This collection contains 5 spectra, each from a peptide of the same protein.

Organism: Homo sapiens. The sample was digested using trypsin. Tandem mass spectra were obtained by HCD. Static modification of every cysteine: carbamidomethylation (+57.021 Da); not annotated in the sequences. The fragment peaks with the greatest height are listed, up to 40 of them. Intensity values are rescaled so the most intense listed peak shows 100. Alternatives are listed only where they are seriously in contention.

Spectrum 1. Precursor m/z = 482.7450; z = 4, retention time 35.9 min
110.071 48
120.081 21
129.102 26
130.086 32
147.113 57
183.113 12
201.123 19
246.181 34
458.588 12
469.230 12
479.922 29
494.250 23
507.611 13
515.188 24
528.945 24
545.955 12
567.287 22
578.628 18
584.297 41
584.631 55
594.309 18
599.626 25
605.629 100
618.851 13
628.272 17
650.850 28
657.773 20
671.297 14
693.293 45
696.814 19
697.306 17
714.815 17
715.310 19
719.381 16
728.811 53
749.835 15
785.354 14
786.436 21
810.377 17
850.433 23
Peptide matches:
  LDDFHLSIHSDM(ox)AAIVK | secure
Peak labels:
147.113 → y1
246.181 → y2
850.433 → y8
494.250 → y9^2
594.309 → y11^2
650.850 → y12^2
719.381 → y13^2
479.922 → y13^3
528.945 → y14^3
567.287 → y15^3
605.629 → y16^3
628.272 → b5
749.835 → b13^2
785.354 → b14^2
129.102 → y1-H2O
130.086 → y1-NH3
786.436 → y8-CH4SO
618.851 → y12-CH4SO^2
810.377 → b7-H2O
201.123 → a2
515.188 → internal DDFH
110.071 → immonium H
120.081 → immonium F

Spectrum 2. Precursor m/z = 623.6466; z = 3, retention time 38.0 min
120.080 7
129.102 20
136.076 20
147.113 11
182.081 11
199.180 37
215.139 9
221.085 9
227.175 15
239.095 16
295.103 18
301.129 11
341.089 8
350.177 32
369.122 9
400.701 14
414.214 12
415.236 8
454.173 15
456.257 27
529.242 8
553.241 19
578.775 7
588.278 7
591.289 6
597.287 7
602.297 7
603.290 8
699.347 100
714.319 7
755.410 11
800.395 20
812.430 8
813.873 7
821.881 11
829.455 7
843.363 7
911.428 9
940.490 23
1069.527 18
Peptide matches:
  IIYHLDGQETPY(ph)LVK | secure
Peak labels:
147.113 → y1
602.297 → y4
699.347 → y5
350.177 → y5^2
800.395 → y6
400.701 → y6^2
821.881 → y13^2
227.175 → b2
755.410 → b6
812.430 → b7
940.490 → b8
1069.527 → b9
129.102 → y1-H2O
911.428 → y7-H2O
199.180 → a2
301.129 → internal YH
341.089 → internal PY(ph)
414.214 → internal IYH
454.173 → internal PY(ph)L
529.242 → internal YHLD
553.241 → internal PY(ph)LV
136.076 → immonium Y

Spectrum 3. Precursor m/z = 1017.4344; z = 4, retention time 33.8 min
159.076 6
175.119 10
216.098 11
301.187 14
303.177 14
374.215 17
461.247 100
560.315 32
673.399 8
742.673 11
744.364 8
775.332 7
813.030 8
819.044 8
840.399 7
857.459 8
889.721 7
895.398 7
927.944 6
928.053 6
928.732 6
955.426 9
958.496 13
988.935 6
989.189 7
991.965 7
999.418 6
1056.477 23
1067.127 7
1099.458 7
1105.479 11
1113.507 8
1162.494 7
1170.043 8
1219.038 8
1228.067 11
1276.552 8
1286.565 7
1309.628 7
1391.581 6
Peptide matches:
  TGGIGDSRPPSFHPHAGGGS(ph)QENLDNDTETDS(ph)LVSAQR | probable
  TGGIGDSRPPS(ph)FHPHAGGGSQENLDNDTETDS(ph)LVSAQR | outside chance
The doubt is over which residue is modified.
Peak labels under the best match:
175.119 → y1
303.177 → y2
374.215 → y3
461.247 → y4
560.315 → y5
673.399 → y6
840.399 → y7
955.426 → y8
1056.477 → y9
1286.565 → y11
159.076 → b2
216.098 → b3
744.364 → b8
1309.628 → b13
1105.479 → b22^2
1162.494 → b23^2
775.332 → b23^3
1219.038 → b24^2
813.030 → b24^3
1276.552 → b25^2
958.496 → y9-H3PO4
927.944 → b20-H3PO4^2
991.965 → b21-H3PO4^2
1113.507 → b23-H3PO4^2
1170.043 → b24-H3PO4^2

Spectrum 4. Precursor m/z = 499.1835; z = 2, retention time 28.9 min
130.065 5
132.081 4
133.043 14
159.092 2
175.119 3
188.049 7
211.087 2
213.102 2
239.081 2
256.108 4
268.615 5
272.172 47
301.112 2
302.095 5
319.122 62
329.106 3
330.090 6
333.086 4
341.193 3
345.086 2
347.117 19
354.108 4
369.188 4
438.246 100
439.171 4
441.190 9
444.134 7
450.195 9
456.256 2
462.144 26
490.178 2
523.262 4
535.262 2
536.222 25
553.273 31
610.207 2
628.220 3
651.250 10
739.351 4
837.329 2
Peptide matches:
  CWDPS(ph)PR | secure
Peak labels:
175.119 → y1
272.172 → y2
439.171 → y3
536.222 → y4
268.615 → y4^2
651.250 → y5
837.329 → y6
347.117 → b2
462.144 → b3
341.193 → y3-H3PO4
438.246 → y4-H3PO4
553.273 → y5-H3PO4
739.351 → y6-H3PO4
329.106 → b2-H2O
444.134 → b3-H2O
628.220 → b5-H3PO4
133.043 → a1
319.122 → a2
450.195 → parent-H3PO4^2
490.178 → parent-H2O^2
159.092 → immonium W

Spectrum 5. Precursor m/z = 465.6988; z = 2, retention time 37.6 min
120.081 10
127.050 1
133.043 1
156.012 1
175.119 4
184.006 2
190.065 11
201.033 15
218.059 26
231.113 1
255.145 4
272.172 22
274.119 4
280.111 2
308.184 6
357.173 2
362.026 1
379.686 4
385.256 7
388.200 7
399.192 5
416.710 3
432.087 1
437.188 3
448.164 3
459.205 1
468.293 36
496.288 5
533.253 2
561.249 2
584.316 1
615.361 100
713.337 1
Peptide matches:
  GCFT(ph)LPR | secure
Peak labels:
175.119 → y1
272.172 → y2
385.256 → y3
713.337 → y5
357.173 → y5^2
437.188 → y6^2
218.059 → b2
255.145 → y2-NH3
468.293 → y4-H3PO4
615.361 → y5-H3PO4
308.184 → y5-H3PO4^2
388.200 → y6-H3PO4^2
448.164 → b4-H3PO4
561.249 → b5-H3PO4
190.065 → a2
416.710 → parent-H3PO4^2
120.081 → immonium F
133.043 → immonium C(cam)

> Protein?
Segment polarity protein dishevelled homolog DVL-3 (DVL3, Q92997).

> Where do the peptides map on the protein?
IIYHLDGQETPYLVK (6-20), TGGIGDSRPPSFHPHAGGGSQENLDNDTETDSLVSAQR (106-143), CWDPSPR (336-342), GCFTLPR (343-349), LDDFHLSIHSDMAAIVK (401-417).

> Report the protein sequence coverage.
The peptides cover 84 of the 716 residues, i.e. 12%.